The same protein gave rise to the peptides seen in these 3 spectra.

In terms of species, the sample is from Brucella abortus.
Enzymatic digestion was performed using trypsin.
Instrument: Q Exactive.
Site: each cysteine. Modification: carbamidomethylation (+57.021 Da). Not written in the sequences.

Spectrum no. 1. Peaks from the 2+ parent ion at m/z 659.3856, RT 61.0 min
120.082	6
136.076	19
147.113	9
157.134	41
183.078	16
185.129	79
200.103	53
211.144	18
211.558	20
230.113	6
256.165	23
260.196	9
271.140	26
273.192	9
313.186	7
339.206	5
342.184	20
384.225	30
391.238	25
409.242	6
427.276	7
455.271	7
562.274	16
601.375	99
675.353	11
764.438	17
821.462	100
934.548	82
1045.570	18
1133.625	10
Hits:
* LAAQIGYPLMLK (0.99)
Peak labels:
m/z 147.113: y1
m/z 260.196: y2
m/z 391.238: y3
m/z 601.375: y5
m/z 764.438: y6
m/z 821.462: y7
m/z 934.548: y8
m/z 1133.625: y10
m/z 185.129: b2
m/z 256.165: b3
m/z 384.225: b4
m/z 1045.570: y9-NH3
m/z 157.134: a2
m/z 200.103: internal AQ
m/z 211.144: internal PL
m/z 271.140: internal AAQ
m/z 313.186: internal AQI
m/z 342.184: internal PLM
m/z 455.271: internal PLML
m/z 136.076: Imm-Y

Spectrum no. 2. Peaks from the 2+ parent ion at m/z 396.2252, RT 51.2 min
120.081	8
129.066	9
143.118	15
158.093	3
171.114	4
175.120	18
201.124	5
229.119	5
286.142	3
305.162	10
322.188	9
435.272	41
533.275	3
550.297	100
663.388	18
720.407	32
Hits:
* AGIDLFR (0.99)
Peak labels:
m/z 175.120: y1
m/z 322.188: y2
m/z 435.272: y3
m/z 550.297: y4
m/z 663.388: y5
m/z 720.407: y6
m/z 129.066: b2
m/z 158.093: y1-NH3
m/z 305.162: y2-NH3
m/z 533.275: y4-NH3
m/z 143.118: internal GI-CO
m/z 171.114: internal GI
m/z 201.124: internal ID-CO
m/z 229.119: internal ID
m/z 286.142: internal GID
m/z 120.081: Imm-F

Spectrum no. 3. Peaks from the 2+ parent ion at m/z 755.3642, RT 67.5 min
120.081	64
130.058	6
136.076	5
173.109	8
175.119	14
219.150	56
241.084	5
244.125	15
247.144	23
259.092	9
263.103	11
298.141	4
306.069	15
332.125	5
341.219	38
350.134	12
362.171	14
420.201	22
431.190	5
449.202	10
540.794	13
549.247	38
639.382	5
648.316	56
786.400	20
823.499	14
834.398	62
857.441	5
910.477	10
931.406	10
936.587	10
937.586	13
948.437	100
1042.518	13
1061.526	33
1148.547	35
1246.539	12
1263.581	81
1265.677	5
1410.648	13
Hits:
* VFDSLNWVENMR (0.99)
Peak labels:
m/z 175.119: y1
m/z 420.201: y3
m/z 549.247: y4
m/z 648.316: y5
m/z 834.398: y6
m/z 948.437: y7
m/z 1061.526: y8
m/z 1148.547: y9
m/z 1263.581: y10
m/z 1410.648: y11
m/z 247.144: b2
m/z 362.171: b3
m/z 449.202: b4
m/z 931.406: y7-NH3
m/z 1246.539: y10-NH3
m/z 431.190: b4-H2O
m/z 219.150: a2
m/z 263.103: internal FD
m/z 332.125: internal FDS-H2O
m/z 350.134: internal FDS
m/z 120.081: Imm-F
Looks chimeric with: WGVSAAAPVAVAAAGGAAPAAAAEEK [z=3] - y8 786.400, y9 857.441, b10 910.477, y12 1042.518

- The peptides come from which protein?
  Pyruvate carboxylase (pyc, Q57BA2).

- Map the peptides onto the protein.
  LAAQIGYPLMLK (160-171), AGIDLFR (651-657), VFDSLNWVENMR (658-669).

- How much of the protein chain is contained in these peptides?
  That is 31 of 1158 residues, so 3%.